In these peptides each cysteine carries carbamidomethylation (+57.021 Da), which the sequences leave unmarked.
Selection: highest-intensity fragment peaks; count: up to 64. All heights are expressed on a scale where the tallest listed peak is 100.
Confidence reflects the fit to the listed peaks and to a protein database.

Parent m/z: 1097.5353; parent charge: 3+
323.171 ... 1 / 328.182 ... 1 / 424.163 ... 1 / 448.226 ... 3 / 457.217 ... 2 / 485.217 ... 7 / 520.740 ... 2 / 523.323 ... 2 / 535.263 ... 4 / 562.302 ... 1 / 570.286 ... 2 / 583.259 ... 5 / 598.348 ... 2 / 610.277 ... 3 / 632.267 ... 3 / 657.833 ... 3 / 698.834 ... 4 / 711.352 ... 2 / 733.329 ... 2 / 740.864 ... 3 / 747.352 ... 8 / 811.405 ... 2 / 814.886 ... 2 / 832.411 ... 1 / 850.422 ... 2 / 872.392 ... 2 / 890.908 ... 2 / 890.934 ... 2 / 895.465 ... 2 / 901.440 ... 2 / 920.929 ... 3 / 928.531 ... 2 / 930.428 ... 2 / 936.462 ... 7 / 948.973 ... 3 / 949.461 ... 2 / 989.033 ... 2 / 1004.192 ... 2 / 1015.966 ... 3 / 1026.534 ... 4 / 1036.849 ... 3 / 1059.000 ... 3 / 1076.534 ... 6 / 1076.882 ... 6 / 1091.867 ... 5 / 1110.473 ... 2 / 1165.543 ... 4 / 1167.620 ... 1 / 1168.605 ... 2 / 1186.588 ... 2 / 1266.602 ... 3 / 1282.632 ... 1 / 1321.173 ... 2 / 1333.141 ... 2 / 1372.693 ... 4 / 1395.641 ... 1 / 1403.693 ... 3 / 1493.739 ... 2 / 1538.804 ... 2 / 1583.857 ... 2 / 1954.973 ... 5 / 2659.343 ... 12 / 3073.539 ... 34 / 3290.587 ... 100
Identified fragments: 535.263 is y5, 1165.543 is y10, 1266.602 is y11 +T, 1493.739 is y14 +VGA, 747.352 is y14²⁺, 832.411 is y16²⁺ +GI, 2659.343 is y25, 1403.693 is y26²⁺ +M[Oxidation], 3073.539 is y29 +PAV, 485.217 is b5, 948.973 is b18²⁺, 1321.173 is y25-H2O²⁺, 1395.641 is b13-H2O, 1091.867 is precursor-NH3³⁺, 3290.587 is precursor, 457.217 is int HVYG, 562.302 is int PIDHV
Proposed peptide: GCPAVM[Oxidation]PIDHVYGTLGIVGATTTQHYSDVSK - 90%
Precursor mass error: +2.8 ppm
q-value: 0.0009
Protein: Periostin (Postn, Q62009)
Position in protein: 93-123
Neutral mass: 3289.584 Da

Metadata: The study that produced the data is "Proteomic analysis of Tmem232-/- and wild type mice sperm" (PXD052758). The sample was prepared from Mus musculus. Sample details: material: sperm from caudal epididymis; time: 8 weeks old; multiplexed genotypes: Tmem232 knockout and wild type. Proteolytic enzyme: trypsin. Source instrument: timsTOF Pro. Note that fragments of known charge are reported as if singly charged.